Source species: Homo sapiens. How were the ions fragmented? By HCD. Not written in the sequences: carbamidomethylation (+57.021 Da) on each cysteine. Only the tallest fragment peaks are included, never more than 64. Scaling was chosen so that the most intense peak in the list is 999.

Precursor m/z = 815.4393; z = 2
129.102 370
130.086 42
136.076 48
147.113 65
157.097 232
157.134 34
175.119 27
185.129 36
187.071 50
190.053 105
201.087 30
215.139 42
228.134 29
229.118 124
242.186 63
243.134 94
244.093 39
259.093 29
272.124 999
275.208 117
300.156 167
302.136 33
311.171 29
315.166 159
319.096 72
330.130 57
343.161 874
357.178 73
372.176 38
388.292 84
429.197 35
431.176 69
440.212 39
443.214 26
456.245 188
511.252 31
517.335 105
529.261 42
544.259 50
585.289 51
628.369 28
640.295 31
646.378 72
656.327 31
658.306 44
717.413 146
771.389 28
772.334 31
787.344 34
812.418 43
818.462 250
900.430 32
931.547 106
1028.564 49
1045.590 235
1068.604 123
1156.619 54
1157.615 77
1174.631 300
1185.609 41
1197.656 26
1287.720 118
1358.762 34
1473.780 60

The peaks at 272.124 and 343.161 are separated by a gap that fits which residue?
The step is 71.037; alanine (A) has residue mass 71.037 and matches it.

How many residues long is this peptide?
The peptide is 14 residues long.

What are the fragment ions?
147.113 = y1, 275.208 = y2, 388.292 = y3, 517.335 = y4, 646.378 = y5, 717.413 = y6, 818.462 = y7, 931.547 = y8, 1045.590 = y9, 1174.631 = y10, 1287.720 = y11, 1358.762 = y12, 1473.780 = y13, 157.097 = b1, 272.124 = b2, 343.161 = b3, 456.245 = b4, 585.289 = b5, 812.418 = b7, 130.086 = y1-NH3, 628.369 = y5-H2O, 1028.564 = y9-NH3, 1156.619 = y10-H2O, 1157.615 = y10-NH3, 129.102 = a1, 315.166 = a3, 157.134 = AL-CO internal, 185.129 = AL internal, 187.071 = DA internal, 201.087 = AE internal, 215.139 = LT internal, 228.134 = NL internal, 242.186 = LK internal, 243.134 = LE internal, 244.093 = EN internal, 259.093 = EE internal, 300.156 = DAL internal, 302.136 = TAE internal, 330.130 = AEE internal, 357.178 = LEN internal, 372.176 = EEL internal, 429.197 = DALE internal, 431.176 = TAEE internal, 443.214 = AEEL internal

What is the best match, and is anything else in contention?
(+43.01)-LDALENLTAEELKK (99%)

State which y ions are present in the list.
y1, y2, y3, y4, y5, y6, y7, y8, y9, y10, y11, y12 and y13.

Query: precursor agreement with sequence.
theoretical_mz=815.4383; error=+1.2 ppm.

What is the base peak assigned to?
At m/z 272.124 the ion is b2, which denotes the first 2 residues (LD), charge 1+.

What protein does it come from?
Apoptosis-associated speck-like protein containing a CARD (PYCARD, Q9ULZ3), residues 9 to 22.